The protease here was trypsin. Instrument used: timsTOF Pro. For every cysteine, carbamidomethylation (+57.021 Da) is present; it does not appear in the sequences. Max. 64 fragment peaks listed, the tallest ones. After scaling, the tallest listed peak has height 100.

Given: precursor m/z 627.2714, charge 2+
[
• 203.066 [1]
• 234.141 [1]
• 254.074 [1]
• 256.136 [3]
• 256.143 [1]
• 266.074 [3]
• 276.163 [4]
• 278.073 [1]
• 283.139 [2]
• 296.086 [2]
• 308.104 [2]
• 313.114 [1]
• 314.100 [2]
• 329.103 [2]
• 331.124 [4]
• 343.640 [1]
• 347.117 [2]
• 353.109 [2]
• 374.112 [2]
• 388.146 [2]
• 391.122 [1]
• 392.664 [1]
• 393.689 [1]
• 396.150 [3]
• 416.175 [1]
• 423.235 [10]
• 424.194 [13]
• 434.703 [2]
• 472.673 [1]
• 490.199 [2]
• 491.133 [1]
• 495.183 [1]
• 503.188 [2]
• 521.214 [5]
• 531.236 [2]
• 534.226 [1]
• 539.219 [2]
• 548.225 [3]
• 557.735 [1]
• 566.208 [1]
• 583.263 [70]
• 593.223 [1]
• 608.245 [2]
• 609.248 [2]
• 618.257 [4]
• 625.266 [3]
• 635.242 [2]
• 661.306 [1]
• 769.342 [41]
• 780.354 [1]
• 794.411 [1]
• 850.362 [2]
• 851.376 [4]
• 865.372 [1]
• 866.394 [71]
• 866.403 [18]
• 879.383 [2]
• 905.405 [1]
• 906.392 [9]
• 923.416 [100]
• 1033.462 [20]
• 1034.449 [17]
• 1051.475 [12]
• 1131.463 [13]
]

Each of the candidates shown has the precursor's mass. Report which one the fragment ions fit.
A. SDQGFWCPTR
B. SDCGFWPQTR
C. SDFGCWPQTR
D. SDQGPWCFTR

Option D. Count the b and y ions that match: 7 for A, 3 for B, 4 for C and 10 for D.

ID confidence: 0.99
Peak identities: y7 at 923.416 | y6 at 866.394 | y4 at 583.263 | y5 at 769.342 | y8-18 at 1033.462 | y8-17 at 1034.449 | y8 at 1051.475 | y3 at 423.235 | y7-17 at 906.392 | b3 at 331.124 | y2 at 276.163 | b3-17 at 314.100 | b4 at 388.146 | internal-WC at 347.117 | internal-CF at 308.104 | internal-QGP at 283.139 | b2 at 203.066 | b3-18 at 313.114 | y7-18 at 905.405